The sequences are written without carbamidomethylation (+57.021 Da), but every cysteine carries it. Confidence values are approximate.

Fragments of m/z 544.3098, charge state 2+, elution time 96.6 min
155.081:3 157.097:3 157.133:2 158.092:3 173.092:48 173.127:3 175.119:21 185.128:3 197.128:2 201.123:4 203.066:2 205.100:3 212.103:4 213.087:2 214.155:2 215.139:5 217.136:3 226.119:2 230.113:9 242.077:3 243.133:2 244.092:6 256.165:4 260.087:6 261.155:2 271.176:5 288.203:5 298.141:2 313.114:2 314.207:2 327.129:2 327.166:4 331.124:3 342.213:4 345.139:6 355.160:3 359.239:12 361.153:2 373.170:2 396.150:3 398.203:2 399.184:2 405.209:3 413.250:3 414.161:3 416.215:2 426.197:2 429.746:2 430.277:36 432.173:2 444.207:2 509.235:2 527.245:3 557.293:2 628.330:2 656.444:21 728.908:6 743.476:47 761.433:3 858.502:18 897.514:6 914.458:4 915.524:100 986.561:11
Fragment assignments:
175.119,y1+ +R
288.203,y2+ +L
359.239,y3+ +A
430.277,y4+ +A
656.444,y6+ +LL
743.476,y7+ +S
858.502,y8+ +D
915.524,y9+ +G
986.561,y10+ +A
173.092,b2+ +TA
230.113,b3+ +G
345.139,b4+ +D
432.173,b5+ +S
158.092,y1-NH3+
271.176,y2-NH3+
342.213,y3-NH3+
413.250,y4-NH3+
897.514,y9-H2O+
155.081,b2-H2O+
212.103,b3-H2O+
327.129,b4-H2O+
414.161,b5-H2O+
527.245,b6-H2O+
157.133,internal LA-CO
173.127,internal SL-CO
185.128,internal LA
201.123,internal SL
203.066,internal DS
242.077,internal GDS-H2O
244.092,internal AGD
256.165,internal LAA
260.087,internal GDS
314.207,internal SLL
331.124,internal AGDS
373.170,internal GDSL
Proposed sequence: TAGDSLLAALR [secure]
Elemental formula: C46H82N14O16
Calculated mass: 1086.6033 Da
Mass error: +1.6 ppm
Matched intensity: 84%
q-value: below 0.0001
Source protein: Ornithine cyclodeaminase/mu-crystallin family protein (SPO3821, Q5LLV0)
Protein positions: 106-116
Taxon: Ruegeria pomeroyi
Observed mass: 1086.605 Da

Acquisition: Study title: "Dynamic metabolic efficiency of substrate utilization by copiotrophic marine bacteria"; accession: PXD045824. The study's record names Alteromonas macleodii and Ruegeria pomeroyi DSS-3. Conditions of this sample: strain: DSS-3; material: cells; medium: glucose + acetate. Proteolysis: trypsin. Acquired on Orbitrap Fusion.